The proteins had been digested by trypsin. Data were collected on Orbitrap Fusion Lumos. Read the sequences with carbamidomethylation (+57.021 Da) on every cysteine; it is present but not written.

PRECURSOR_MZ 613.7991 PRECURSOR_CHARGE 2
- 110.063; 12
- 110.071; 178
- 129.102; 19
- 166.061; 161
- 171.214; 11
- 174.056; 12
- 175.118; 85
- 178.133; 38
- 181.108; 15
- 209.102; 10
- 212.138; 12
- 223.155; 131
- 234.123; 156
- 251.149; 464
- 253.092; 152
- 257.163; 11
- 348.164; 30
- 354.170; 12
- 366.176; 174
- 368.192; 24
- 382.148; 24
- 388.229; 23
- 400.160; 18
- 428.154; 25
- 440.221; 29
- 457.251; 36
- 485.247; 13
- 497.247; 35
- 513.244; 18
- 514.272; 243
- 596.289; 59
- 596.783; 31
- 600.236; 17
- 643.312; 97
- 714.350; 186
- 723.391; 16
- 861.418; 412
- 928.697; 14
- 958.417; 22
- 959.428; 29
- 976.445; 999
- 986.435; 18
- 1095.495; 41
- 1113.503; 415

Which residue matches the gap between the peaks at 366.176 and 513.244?
For a gap of 147.068, the match is phenylalanine (F), with residue mass 147.068.

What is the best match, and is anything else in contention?
LHDFAEGPGQR [near certain]

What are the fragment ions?
110.071 = immonium H | 175.118 = y1 | 223.155 = a2 | 251.149 = b2 | 253.092 = internal HD | 348.164 = b3-18 | 366.176 = b3 | 400.160 = internal HDF | 440.221 = y4-17 | 457.251 = y4 | 485.247 = a4 | 497.247 = y5-17 | 513.244 = b4 | 514.272 = y5 | 643.312 = y6 | 714.350 = y7 | 861.418 = y8 | 959.428 = y9-17 | 976.445 = y9 | 1095.495 = y10-18 | 1113.503 = y10

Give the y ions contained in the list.
y1, y4, y5, y6, y7, y8, y9 and y10.